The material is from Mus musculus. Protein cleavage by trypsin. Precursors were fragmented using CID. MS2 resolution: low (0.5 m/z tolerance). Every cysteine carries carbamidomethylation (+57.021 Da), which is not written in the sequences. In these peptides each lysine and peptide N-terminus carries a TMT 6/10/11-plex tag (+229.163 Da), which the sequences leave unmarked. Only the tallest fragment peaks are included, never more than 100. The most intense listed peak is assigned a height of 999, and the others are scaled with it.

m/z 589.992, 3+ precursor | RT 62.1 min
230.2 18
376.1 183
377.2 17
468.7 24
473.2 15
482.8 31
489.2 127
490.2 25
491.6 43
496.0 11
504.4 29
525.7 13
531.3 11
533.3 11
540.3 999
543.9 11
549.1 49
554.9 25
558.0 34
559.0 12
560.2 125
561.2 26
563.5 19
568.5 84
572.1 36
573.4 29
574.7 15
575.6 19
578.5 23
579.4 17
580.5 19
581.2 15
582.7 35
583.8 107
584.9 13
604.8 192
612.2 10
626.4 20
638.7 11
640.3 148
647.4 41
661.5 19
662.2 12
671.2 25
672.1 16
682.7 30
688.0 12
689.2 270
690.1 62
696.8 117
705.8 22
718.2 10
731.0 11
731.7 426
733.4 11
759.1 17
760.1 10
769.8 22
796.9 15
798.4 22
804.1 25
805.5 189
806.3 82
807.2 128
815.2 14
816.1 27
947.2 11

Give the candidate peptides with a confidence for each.
- RWGFGMDEALK: 99%

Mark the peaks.
  540.3 b7^2+
  689.2 y4
  604.8 b8^2+
  376.1 y1
  640.3 b9^2+
  489.2 y2
  560.2 y3
  696.8 b10^2+
  583.8 prec-H2O^3+
  690.1 y4 isotope
  572.1 b2
  482.8 b6^2+
  682.7 y10-H2O^2+
  490.2 y2 isotope
  377.2 y1 isotope

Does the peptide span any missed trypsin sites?
The chain stayed uncut after R1, which makes 1.

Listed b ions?
b2, b6, b7, b8, b9 and b10.

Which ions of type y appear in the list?
y1, y2, y3 and y4.

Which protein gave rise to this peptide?
Regulator of G-protein signaling 7 (Rgs7, O54829), residues 329 to 339.